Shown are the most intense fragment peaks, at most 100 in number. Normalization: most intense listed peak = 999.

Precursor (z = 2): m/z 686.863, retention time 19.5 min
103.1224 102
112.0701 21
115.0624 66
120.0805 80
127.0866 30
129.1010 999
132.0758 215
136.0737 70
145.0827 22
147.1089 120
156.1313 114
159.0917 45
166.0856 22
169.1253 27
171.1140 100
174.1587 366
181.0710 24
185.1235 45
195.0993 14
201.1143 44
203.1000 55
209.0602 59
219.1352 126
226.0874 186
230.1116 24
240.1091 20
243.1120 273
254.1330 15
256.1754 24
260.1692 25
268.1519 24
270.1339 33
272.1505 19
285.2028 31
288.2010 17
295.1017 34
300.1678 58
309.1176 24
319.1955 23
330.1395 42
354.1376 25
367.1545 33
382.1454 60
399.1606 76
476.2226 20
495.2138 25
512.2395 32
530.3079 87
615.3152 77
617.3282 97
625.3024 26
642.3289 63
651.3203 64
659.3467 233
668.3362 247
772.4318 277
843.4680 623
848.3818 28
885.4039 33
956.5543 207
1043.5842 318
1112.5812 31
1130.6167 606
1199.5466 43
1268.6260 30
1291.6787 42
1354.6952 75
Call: NQSSLAIENQLR
Certainty: confident
PTMs: none
Elemental formula: C56H97N19O21
Calculated mass: 1371.7106 Da
Share of listed intensity explained: 39%
Bond coverage: 8 of 11
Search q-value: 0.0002
Precursor neutral mass: 1371.711 Da
Identified fragments:
243.1120: b2
288.2010: y2
330.1395: b3
399.1606: b4-18
530.3079: y4
659.3467: y5
772.4318: y6
843.4680: y7
956.5543: y8
1043.5842: y9
1130.6167: y10

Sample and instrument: The enzyme used for digestion was trypsin.